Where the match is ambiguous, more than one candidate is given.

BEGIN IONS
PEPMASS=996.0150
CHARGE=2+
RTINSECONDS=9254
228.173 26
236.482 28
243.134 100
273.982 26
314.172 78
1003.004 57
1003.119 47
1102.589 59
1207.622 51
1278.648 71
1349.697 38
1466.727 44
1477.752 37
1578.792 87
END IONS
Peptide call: IEAVTGAAAEALLWQEYR
Certainty: highly likely, 90%
Mods: none
Error: -0.3 ppm
Explained intensity: 62%
Bonds covered: 7 of 17
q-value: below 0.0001
Protein: Alanine--tRNA ligase (alaS, Q8KG04)
Residues: 701-718
Precursor neutral mass: 1990.015 Da
Fragment annotation: 243.13 [b2], 314.17 [b3], 1207.62 [y9], 1278.65 [y10], 1349.70 [y11], 1477.75 [y13], 1578.79 [y14]

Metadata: Sample organism: Chlorobaculum tepidum TLS. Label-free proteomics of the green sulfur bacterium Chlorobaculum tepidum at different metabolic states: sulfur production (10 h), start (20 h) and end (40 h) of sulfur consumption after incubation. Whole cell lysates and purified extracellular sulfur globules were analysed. The sample: material: whole cell lysate; time: 40 hours post incubation. Proteolysis: trypsin. Fragmentation | HCD.